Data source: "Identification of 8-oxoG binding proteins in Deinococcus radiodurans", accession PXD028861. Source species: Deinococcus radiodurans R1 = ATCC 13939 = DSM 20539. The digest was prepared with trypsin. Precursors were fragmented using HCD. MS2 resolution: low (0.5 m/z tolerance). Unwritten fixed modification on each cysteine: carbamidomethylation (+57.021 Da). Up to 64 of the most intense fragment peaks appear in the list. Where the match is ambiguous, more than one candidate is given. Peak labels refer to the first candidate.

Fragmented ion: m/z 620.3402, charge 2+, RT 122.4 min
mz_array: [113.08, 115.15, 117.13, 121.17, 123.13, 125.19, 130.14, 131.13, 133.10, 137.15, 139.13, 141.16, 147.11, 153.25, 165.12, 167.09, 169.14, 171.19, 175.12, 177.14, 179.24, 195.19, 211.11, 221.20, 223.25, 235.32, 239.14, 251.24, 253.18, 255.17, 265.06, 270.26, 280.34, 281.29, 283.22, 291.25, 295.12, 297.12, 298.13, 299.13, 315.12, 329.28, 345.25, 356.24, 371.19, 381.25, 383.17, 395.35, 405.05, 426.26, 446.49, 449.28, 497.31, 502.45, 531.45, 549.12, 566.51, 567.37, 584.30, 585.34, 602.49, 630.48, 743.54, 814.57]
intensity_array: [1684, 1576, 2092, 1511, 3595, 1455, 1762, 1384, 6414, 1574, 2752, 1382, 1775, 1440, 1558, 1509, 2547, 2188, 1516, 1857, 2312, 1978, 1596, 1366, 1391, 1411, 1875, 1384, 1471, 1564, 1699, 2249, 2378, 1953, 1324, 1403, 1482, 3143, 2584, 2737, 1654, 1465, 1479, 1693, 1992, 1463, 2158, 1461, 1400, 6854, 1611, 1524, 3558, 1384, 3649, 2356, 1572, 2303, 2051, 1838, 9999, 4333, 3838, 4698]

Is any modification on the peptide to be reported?
Yes, as follows: cyclisation to pyroglutamate on the N-terminus.

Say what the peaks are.
b3 at 426.26; y7 at 814.57; y5 at 630.48; y6 at 743.54; b4 at 497.31; a2 at 270.26; y1 at 147.11; y1-NH3 at 130.14; y4 at 502.45

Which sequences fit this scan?
[Gln->pyro-Glu]-QWQAIQELLK
Confidence: 99%
Competing matches: nothing close

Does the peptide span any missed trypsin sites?
No site was missed.